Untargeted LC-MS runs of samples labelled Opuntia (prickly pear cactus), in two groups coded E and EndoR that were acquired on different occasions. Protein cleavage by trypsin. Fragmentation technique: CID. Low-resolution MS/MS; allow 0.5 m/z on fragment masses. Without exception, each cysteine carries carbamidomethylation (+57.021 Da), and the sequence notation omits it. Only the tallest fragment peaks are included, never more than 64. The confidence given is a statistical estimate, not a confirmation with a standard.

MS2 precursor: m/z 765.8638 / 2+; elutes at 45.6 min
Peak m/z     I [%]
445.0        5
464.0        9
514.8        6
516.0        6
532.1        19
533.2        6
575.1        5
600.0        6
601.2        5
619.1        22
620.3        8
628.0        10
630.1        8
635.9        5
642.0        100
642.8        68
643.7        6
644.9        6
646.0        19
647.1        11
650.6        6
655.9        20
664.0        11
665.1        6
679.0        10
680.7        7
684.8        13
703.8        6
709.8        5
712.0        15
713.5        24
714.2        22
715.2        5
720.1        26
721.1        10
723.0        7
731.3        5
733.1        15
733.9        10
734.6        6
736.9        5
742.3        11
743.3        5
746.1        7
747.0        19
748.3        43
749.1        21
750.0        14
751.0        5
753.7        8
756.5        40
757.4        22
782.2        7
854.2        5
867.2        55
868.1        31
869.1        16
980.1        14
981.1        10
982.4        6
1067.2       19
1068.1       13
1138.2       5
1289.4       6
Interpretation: YGN[Deamidated]GASIFTSSGAAAR (95%)
Error: +1.3 ppm
Intensity explained: 36%
Bonds covered: 9 of 15
Neutral mass: 1529.713 Da
Order taken from the database: Y1-G2, N3-G4, G12-R16
Annotated peaks: 445.0: y5, 532.1: y6, 619.1: y7, 720.1: y8, 867.2: y9, 980.1: y10, 1067.2: y11, 1138.2: y12, 655.9: y14^2+, 464.0: b5, 664.0: b7, 646.0: b7-H2O, 756.5: precursor-H2O^2+, 533.2: y6 isotope, 665.1: b7 isotope, 721.1: y8 isotope, 868.1: y9 isotope, 981.1: y10 isotope, 1068.1: y11 isotope